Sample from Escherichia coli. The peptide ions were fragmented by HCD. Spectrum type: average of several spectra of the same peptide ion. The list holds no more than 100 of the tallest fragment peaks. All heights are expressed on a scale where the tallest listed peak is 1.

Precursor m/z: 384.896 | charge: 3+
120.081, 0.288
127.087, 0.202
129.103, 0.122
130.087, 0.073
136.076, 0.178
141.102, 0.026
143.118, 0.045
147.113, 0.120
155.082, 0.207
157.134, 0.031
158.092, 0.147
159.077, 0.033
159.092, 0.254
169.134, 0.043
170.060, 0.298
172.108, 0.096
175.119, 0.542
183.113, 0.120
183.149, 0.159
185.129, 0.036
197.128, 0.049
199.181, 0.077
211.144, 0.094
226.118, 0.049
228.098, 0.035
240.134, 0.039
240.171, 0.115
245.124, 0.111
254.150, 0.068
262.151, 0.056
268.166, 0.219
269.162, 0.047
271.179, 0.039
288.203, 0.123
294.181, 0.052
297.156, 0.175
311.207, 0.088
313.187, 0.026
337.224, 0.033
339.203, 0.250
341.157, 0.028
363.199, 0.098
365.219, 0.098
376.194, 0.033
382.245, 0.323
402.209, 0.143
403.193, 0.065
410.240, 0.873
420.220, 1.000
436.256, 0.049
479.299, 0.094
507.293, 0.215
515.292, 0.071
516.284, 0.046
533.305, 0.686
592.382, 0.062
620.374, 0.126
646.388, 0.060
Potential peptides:
1. PGIAAPIIGTSR (confident, 99%)
Modifications: none | Formula: C51H89N15O15 | Calculated monoisotopic mass: 1151.6663 Da | Backbone bonds with an ion: 10 of 11 | Protein match: 1-deoxyxylulose-5-phosphate synthase YajO (yajO, P77735) | Protein positions: 277-288 | Taxon: Escherichia coli
Peaks accounted for: 127.087 a2, 155.082 b2, 157.134 internal-IA-CO, 158.092 y1-NH3, 159.077 internal-GT, 175.119 y1, 183.149 internal-PI-CO, 185.129 internal-IA, 211.144 internal-PI, 240.134 internal-AAP, 240.171 a3, 245.124 y2-NH3, 262.151 y2, 268.166 b3, 311.207 a4, 313.187 internal-GIAA, 339.203 b4, 363.199 y3, 382.245 a5, 402.209 y4-H2O, 403.193 y4-NH3, 410.240 b5, 420.220 y4, 479.299 a6, 507.293 b6, 515.292 y5-H2O, 533.305 y5, 592.382 a7, 620.374 b7, 646.388 y6